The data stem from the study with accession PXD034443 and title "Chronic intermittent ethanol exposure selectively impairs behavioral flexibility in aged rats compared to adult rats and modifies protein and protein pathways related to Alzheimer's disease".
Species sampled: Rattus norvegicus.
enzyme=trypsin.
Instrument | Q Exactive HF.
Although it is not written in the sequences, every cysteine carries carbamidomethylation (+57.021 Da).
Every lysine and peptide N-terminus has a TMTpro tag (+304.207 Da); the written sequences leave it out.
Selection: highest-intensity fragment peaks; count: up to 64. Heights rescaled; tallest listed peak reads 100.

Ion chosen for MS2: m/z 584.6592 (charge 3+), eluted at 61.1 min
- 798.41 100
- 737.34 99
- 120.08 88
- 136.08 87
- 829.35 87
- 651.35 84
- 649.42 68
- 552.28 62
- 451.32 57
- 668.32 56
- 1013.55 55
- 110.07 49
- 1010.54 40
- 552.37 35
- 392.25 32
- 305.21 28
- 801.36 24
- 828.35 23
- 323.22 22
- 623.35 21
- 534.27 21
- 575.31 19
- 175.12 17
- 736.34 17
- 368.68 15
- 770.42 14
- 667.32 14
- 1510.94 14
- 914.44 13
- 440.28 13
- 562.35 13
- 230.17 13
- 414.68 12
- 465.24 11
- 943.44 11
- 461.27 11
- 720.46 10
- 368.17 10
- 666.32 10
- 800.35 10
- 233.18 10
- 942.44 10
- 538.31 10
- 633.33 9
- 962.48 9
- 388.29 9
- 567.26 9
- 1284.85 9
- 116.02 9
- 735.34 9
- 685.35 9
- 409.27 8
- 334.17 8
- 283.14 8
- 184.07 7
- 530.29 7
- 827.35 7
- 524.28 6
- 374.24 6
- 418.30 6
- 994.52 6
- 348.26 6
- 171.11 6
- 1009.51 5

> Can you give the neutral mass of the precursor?
The m/z less the proton mass (1.00728), all multiplied by 3, is 1750.956 Da.

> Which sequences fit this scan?
- CSVFYAAPTK [very strong]

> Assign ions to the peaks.
451.32: y(1) | 552.37: y(2) | 649.42: y(3) | 720.46: y(4) | 465.24: b(1) | 552.28: b(2) | 651.35: b(3) | 798.41: b(4) | 534.27: b(2)-H2O | 633.33: b(3)-H2O | 524.28: a(2) | 623.35: a(3) | 770.42: a(4) | 120.08: imm F | 136.08: imm Y | 305.21: intact tag

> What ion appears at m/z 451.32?
m/z 451.32, ion y(1), the last residue (K), charge 1+.

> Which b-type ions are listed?
b1, b2, b3 and b4.

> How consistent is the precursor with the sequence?
A theoretical m/z of 584.6597 puts the error at -0.9 ppm.